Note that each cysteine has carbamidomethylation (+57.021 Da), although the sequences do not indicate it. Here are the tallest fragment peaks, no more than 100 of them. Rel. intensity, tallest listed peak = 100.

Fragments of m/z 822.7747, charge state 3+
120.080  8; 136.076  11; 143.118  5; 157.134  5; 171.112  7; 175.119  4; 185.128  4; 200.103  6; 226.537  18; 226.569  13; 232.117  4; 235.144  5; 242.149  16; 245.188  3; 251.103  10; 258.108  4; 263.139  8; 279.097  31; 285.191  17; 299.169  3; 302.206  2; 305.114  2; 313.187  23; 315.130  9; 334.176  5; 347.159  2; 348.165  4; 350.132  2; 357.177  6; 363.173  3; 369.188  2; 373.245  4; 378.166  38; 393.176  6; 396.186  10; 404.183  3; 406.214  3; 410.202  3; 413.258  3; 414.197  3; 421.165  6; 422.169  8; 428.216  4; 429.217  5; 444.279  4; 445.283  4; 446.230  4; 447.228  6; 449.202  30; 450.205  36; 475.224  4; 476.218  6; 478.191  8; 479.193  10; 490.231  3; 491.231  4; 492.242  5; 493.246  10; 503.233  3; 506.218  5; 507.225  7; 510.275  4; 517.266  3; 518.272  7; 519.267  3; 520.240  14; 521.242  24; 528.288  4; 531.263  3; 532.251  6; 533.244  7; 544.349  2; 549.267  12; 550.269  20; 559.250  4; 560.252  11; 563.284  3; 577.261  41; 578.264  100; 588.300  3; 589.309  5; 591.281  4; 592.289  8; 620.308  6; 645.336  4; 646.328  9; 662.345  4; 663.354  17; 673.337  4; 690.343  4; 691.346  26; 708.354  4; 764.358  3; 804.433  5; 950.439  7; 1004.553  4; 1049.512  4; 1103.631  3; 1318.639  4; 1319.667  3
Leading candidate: ALEPGKVVLSGPPTAVWMEETVR
Conf.: strong, 90%
Modifications: none
Elemental formula: C111H180N28O33S
Calculated mass: 2465.2988 Da
Backbone bonds with an ion: 7 of 22
Fragment matches: a2 = 157.134, y1 = 175.119, b2 = 185.128, b9-18(2+) = 445.283, y12(2+) = 708.354, y6 = 764.358, y7 = 950.439, y8 = 1049.512, y11 = 1318.639

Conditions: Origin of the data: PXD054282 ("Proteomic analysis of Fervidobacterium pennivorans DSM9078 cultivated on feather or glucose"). Source organism: Fervidobacterium pennivorans DSM 9078. Conditions of this sample: strain: DSM 9078; genome: CP003260. The proteins were cleaved with trypsin. Instrument for these spectra: Orbitrap Exploris 480.